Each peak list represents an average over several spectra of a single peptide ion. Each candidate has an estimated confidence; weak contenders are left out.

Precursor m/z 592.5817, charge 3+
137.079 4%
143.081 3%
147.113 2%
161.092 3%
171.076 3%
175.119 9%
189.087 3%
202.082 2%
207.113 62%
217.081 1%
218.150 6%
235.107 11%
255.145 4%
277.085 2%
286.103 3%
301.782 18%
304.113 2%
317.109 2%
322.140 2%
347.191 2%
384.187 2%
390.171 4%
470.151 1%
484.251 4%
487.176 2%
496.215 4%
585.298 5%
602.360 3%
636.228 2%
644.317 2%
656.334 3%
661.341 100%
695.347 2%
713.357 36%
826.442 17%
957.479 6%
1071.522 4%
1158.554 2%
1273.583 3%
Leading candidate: AYST[Phospho]DSNMLGATHEAK (0.60) / AYS[Phospho]TDSNMLGATHEAK (0.30) / AY[Phospho]STDSNMLGATHEAK (0.05)
Too few site-determining ions to place the modification firmly.
Protein: Argininosuccinate synthase (argG, P0A6E4)
Residues: 190-205
Organism: Escherichia coli
Interpreted peaks (top candidate):
ion	m/z
y1	147.113
internal SN	202.082
a2	207.113
y2	218.150
b2	235.107
internal DSN	317.109
b3	322.140
y3	347.191
y4	484.251
y5	585.298
y6	656.334
y7-18	695.347
y7	713.357
y8	826.442
y9	957.479
y10	1071.522
y11	1158.554
y12	1273.583

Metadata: The material is from Escherichia coli. Fragmentation was done with HCD.